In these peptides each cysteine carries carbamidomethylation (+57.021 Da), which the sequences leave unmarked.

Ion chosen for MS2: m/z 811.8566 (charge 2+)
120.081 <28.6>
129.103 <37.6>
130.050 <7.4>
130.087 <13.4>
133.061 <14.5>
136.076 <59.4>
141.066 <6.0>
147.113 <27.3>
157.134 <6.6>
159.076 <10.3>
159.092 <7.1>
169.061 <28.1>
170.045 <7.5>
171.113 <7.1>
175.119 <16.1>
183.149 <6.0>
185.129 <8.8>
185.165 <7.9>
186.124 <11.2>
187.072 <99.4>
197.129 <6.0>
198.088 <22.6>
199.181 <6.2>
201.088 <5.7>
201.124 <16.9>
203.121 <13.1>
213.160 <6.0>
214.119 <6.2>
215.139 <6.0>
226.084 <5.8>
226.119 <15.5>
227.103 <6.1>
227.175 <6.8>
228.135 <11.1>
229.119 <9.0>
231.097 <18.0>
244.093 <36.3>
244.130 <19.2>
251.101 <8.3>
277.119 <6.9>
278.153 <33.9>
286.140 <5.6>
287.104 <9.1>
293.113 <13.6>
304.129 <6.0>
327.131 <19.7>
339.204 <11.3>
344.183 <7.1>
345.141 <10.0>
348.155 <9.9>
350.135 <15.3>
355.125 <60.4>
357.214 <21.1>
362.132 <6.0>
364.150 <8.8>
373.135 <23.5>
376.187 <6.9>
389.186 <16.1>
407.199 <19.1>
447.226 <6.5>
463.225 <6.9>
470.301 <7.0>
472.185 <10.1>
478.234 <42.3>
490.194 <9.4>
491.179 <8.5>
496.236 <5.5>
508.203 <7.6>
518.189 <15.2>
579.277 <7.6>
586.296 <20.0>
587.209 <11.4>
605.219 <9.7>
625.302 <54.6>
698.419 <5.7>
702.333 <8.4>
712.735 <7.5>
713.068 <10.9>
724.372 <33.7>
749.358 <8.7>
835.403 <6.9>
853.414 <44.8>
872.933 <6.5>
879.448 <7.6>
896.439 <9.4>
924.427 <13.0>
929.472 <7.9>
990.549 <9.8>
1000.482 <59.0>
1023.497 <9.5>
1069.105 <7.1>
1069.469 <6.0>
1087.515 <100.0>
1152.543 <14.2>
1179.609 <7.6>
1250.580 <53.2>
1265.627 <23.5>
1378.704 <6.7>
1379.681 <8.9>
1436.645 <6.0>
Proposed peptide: EGGEYSFEVFAEMK
Estimated confidence: near certain, 99%
Not ruled out: none close
Modifications: none; Calculated mass: 1621.6970 Da; Precursor error: +1.0 ppm; Protein match: 5-carboxymethyl-2-hydroxymuconate semialdehyde dehydrogenase (hpaE, A0A6L9JJ76); Protein's organism: Photorhabdus laumondii; Residues the ladder does not order: E1-G2
Assignments: 120.081 is Imm-F, 129.103 is y1-H2O, 130.087 is y1-NH3, 136.076 is Imm-Y, 147.113 is y1, 159.076 is a2, 169.061 is b2-H2O, 187.072 is b2, 201.088 is internal AE, 201.124 is internal EV-CO, 226.084 is b3-H2O, 229.119 is internal EV, 244.093 is b3, 251.101 is internal YS, 277.119 is internal FE, 278.153 is y2, 293.113 is internal EY, 345.141 is a4, 348.155 is internal FAE, 350.135 is internal GEY, 355.125 is b4-H2O, 364.150 is internal SFE, 373.135 is b4, 376.187 is internal FEV, 389.186 is y3-H2O, 407.199 is y3, 447.226 is internal EVFA, 463.225 is internal SFEV, 478.234 is y4, 518.189 is b5-H2O, 605.219 is b6-H2O, 625.302 is y5, 724.372 is y6, 835.403 is y7-H2O, 853.414 is y7, 1000.482 is y8, 1087.515 is y9, 1250.580 is y10, 1436.645 is y12
Likely also present: DKIIEVLAEDFSDK (2+, m/z 811.42): 244.130 is b2, 357.214 is b3, 470.301 is b4, 496.236 is y4, 698.419 is b6, 924.427 is y8, 1023.497 is y9, 1152.543 is y10, 1265.627 is y11, 1378.704 is y12

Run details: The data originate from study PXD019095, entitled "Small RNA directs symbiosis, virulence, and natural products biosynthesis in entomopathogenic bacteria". Sampled organism(s): Photorhabdus laumondii. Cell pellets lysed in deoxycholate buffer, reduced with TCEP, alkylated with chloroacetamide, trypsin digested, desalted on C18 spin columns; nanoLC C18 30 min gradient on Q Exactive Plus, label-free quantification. Protease for the digest: trypsin.